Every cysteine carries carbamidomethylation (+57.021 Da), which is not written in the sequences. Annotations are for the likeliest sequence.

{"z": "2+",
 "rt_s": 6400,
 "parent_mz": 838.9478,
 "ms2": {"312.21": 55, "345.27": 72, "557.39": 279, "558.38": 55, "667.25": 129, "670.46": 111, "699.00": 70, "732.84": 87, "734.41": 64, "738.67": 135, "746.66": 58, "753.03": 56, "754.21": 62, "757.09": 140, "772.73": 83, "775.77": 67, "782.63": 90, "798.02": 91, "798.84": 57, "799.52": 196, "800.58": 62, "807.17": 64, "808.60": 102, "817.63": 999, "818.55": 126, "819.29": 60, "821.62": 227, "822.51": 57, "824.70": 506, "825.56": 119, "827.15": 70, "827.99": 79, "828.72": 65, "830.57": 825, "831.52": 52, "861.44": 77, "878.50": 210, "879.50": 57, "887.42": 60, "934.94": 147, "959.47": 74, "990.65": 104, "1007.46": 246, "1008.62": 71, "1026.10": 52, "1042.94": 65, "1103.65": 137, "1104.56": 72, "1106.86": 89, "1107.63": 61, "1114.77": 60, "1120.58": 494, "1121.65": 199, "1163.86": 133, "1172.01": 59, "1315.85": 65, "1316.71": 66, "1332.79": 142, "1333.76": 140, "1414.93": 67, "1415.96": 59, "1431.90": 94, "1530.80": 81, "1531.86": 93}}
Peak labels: {"y3": 345.27, "y5": 557.39, "y6": 670.46, "y7": 799.52, "y10": 1114.77, "b7": 878.50, "b8": 1007.46, "b9": 1120.58, "b11": 1332.79, "b12": 1431.90, "b13": 1530.80, "b7-NH3": 861.44, "b9-NH3": 1103.65, "y5 iso1": 558.38, "y7 iso1": 800.58, "b7 iso1": 879.50, "b8 iso1": 1008.62, "b9-NH3 iso1": 1104.56, "b9 iso1": 1121.65, "b11 iso1": 1333.76, "b13 iso1": 1531.86}
First choice: [+43.0058]-RTYVSIDEIPDVVK (45%); something else (55%)

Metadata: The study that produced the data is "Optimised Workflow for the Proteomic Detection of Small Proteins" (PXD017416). Taxonomy: Bacillus subtilis subsp. subtilis str. 168. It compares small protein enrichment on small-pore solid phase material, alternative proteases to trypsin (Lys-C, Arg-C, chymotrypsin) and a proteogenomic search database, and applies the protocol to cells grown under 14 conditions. For digestion, trypsin was used. Fragmentation: CID. Fragment m/z values are accurate only to about 0.5.